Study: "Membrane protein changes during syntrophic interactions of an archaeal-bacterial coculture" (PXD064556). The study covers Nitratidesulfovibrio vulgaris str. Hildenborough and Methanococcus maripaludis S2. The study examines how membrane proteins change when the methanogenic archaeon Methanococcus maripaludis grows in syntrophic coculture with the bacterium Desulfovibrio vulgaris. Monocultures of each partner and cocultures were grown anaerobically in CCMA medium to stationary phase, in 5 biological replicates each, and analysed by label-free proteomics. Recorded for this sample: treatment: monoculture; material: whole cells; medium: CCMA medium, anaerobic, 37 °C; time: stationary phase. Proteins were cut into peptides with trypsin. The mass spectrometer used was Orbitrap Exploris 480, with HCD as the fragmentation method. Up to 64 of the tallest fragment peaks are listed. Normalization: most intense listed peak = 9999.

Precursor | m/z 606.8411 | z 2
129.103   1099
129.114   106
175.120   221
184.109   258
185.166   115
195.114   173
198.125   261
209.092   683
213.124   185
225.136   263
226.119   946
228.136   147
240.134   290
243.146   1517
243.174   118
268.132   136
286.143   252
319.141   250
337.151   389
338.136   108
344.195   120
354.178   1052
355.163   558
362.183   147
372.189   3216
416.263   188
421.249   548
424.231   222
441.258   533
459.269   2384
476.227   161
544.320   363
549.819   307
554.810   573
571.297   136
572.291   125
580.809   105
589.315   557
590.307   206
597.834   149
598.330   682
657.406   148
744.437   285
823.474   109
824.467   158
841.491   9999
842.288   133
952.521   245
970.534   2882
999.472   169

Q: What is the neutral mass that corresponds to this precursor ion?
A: From (m/z − 1.00728) × 2 we get 1211.668 Da.

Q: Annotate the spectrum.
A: Imm-R (129.114), y1 (175.120), b2-H2O (225.136), b2-NH3 (226.119), b2 (243.146), a3 (344.195), b3-H2O (354.178), b3-NH3 (355.163), b3 (372.189), y4 (416.263), y8^2 (421.249), y5 (544.320), y10^2 (549.819), precursor-H2O^2 (597.834), precursor-NH3^2 (598.330), y6 (657.406), y7 (744.437), y8-H2O (823.474), y8-NH3 (824.467), y8 (841.491), y9-H2O (952.521), y9 (970.534)

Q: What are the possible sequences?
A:
* NKEPSIQAAVR, probability 99%

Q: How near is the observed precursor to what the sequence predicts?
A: With a calculated m/z of 606.8384, the error comes to +4.5 ppm.

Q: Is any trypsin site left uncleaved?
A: Count: 1. Location: after K2.

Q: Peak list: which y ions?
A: y1, y4, y5, y6, y7, y8, y9 and y10.